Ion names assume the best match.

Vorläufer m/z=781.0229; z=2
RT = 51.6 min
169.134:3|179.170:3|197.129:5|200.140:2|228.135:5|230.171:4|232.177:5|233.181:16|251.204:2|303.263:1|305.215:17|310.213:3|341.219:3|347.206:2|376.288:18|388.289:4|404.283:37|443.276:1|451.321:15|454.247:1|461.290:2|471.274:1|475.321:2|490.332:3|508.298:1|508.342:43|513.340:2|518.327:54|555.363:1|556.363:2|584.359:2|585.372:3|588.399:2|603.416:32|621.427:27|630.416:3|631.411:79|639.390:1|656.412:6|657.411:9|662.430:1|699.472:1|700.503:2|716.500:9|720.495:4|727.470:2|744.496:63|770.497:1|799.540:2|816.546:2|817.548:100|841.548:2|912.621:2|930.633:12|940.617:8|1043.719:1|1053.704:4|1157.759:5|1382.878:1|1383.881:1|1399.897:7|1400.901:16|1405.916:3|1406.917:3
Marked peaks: {"y1": 451.321, "y2": 508.342, "y3": 621.427, "y4": 720.495, "y5": 817.548, "y6": 930.633, "y7": 1043.719, "y8": 1157.759, "b1": 404.283, "b2": 518.327, "b3": 631.411, "b4": 744.496, "b5": 841.548, "b6": 940.617, "b7": 1053.704, "b4-NH3": 727.470, "a1": 376.288, "a2": 490.332, "a3": 603.416, "a4": 716.500, "a6": 912.621, "internal PV-CO": 169.134, "internal PV": 197.129, "internal NI-CO": 200.140, "internal NI": 228.135, "internal IPV": 310.213, "internal NII": 341.219, "intact tag": 305.215}
Top hit: (+304.21)-VNIIPVIGK(+304.21)
Certainty: very strong, 99%
Close rivals: none close
Modified residues: a TMTpro tag on the N-terminus and a TMTpro tag on K9
Elemental formula: C61[13C]14H131N13[15N]4O17
Theoretical neutral mass: 1560.0260 Da
Bond coverage: 8 of 8
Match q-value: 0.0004
Observed mass: 1560.031 Da

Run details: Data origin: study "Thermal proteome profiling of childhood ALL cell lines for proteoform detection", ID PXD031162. This one is from Homo sapiens. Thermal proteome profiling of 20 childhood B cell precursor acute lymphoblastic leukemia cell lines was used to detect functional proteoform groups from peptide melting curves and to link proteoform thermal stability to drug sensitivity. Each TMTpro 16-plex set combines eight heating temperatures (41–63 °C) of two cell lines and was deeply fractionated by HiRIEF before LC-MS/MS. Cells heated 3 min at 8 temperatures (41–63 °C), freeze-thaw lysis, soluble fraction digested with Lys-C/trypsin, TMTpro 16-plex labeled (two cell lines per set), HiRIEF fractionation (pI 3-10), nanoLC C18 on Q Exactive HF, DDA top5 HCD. The sample: material: cells; health: childhood B cell precursor acute lymphoblastic leukemia; extract: soluble protein after heat treatment; fraction: 56. The proteins had been digested by trypsin. Precursors were fragmented using HCD; instrument: Q Exactive HF.